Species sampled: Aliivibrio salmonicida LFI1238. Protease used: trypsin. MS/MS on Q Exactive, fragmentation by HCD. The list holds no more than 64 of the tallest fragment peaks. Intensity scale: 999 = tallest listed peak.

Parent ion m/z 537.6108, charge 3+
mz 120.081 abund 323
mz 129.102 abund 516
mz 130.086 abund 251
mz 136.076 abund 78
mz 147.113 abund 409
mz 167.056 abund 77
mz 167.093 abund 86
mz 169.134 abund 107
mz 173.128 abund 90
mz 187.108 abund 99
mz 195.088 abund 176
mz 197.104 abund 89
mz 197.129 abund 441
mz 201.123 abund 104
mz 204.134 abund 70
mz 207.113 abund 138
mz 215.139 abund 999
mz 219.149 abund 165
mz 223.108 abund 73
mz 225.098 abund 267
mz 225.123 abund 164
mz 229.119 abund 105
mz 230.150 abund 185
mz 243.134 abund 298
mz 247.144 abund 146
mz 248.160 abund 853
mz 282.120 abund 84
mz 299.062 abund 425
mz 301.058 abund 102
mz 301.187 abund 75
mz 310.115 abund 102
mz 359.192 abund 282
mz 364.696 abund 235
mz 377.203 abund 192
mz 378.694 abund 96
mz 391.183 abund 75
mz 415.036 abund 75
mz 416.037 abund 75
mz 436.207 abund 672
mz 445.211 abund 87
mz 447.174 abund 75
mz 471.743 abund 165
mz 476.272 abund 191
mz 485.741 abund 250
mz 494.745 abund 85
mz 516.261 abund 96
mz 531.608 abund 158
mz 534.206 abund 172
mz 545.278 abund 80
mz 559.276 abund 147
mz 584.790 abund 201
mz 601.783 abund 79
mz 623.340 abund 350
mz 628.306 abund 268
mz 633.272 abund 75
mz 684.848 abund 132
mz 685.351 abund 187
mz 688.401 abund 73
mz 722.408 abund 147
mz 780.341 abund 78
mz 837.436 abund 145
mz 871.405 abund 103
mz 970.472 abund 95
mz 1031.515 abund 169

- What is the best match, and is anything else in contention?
  ELISHGHDVFVETK
Conf.: very high

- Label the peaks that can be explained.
  120.081 -> imm F | 129.102 -> y1-H2O | 130.086 -> y1-NH3 | 147.113 -> y1 | 167.093 -> internal HG-CO | 173.128 -> internal IS-CO | 195.088 -> internal HG | 197.104 -> internal SH-CO | 201.123 -> internal IS | 215.139 -> a2 | 219.149 -> internal VF-CO | 225.098 -> internal SH | 225.123 -> b2-H2O | 229.119 -> internal VE | 230.150 -> y2-H2O | 243.134 -> b2 | 247.144 -> internal VF | 248.160 -> y2 | 282.120 -> internal SHG | 310.115 -> internal GHD | 359.192 -> y3-H2O | 377.203 -> y3 | 378.694 -> b7-H2O++ | 436.207 -> b8-H2O++ | 445.211 -> b8++ | 447.174 -> internal HGHD | 476.272 -> y4 | 485.741 -> b9-H2O++ | 494.745 -> b9++ | 516.261 -> y9++ | 531.608 -> p-H2O+++ | 559.276 -> b10-H2O++ | 584.790 -> y10++ | 623.340 -> y5 | 628.306 -> y11++ | 684.848 -> y12++ | 685.351 -> y12++ isotope | 722.408 -> y6 | 837.436 -> y7 | 871.405 -> b8-H2O | 970.472 -> b9-H2O | 1031.515 -> y9

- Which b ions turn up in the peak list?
  b2, b8 and b9.